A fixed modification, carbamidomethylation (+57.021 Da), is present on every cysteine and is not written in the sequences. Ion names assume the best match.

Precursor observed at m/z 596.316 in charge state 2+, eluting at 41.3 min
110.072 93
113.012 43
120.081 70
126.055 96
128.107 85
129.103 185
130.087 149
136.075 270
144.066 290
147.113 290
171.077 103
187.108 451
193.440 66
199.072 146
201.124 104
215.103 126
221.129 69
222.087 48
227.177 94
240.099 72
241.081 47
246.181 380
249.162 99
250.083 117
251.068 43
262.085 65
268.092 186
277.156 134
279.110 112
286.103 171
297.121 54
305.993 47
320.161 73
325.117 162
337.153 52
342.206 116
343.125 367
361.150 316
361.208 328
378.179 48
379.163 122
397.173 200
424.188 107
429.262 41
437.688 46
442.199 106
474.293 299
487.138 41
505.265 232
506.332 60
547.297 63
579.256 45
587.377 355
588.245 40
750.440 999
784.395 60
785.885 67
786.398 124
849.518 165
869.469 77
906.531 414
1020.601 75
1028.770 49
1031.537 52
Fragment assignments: 147.11 [y1 +K], 246.18 [y2 +V], 361.21 [y3 +D], 474.29 [y4 +I], 587.38 [y5 +L], 750.44 [y6 +Y], 906.53 [y8 +GV], 286.10 [b2 +(ac)-EN], 343.13 [b3 +G], 442.20 [b4 +V], 129.10 [y1-18], 130.09 [y1-17], 268.09 [b2-18], 325.12 [b3-18], 424.19 [b4-18], 144.07 [a1], 187.11 [DV-28 internal], 215.10 [DV internal], 227.18 [LI internal], 249.16 [YL-28 internal], 277.16 [YL internal], 320.16 [GVY internal], 342.21 [LID internal], 505.27 [YLID internal], 136.08 [imm Y]
Sequence: (ac)-ENGVYLIDVK
Conf.: secure, 99%
Elemental formula: C54H86N12O18
Calculated mass: 1190.6183 Da
Protein match: Filamin-A (FLNA, P21333)
Species: Homo sapiens
Observed mass: 1190.617 Da
Residues whose order the peaks leave open: E1-N2

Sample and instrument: The material is from Homo sapiens. The sample was digested using trypsin. Note that fragmentation was by HCD.